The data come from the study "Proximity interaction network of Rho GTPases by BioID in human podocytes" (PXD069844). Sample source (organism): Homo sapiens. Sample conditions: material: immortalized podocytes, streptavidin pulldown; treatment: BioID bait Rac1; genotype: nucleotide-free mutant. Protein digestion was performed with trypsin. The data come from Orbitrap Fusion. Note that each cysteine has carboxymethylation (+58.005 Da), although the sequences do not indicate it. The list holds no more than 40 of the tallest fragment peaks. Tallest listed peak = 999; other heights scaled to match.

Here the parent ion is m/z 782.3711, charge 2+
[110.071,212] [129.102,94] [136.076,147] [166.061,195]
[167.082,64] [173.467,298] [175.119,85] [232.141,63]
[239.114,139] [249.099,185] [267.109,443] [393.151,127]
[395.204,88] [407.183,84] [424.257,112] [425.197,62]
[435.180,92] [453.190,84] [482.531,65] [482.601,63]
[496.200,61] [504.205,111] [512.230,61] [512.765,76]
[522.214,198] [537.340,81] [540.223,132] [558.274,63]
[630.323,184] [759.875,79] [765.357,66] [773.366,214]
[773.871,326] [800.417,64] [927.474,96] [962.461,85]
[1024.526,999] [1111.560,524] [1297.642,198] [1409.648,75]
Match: (fo)-HTWSPGALQYYGR
ID confidence: 85%
Modified residues: formylation on the N-terminus; Calculated monoisotopic mass: 1562.7266 Da; Error: +0.7 ppm; Intensity explained: 76%; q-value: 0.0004; From protein: Synaptojanin-2 (SYNJ2, O15056); Residues: 835-847; Organism: Homo sapiens; Measured neutral mass: 1562.728 Da
Peak assignments: 110.071 = immonium H; 136.076 = immonium Y; 166.061 = b1; 175.119 = y1; 232.141 = y2; 239.114 = a2; 249.099 = b2-H2O; 267.109 = b2; 395.204 = y3; 425.197 = a3; 435.180 = b3-H2O; 453.190 = b3; 512.230 = a4; 512.765 = y9²⁺; 522.214 = b4-H2O; 540.223 = b4; 558.274 = y4; 630.323 = int(PGALQY); 773.366 = parent-H2O²⁺; 773.871 = parent-H2O²⁺+i; 927.474 = y8; 1024.526 = y9; 1111.560 = y10; 1297.642 = y11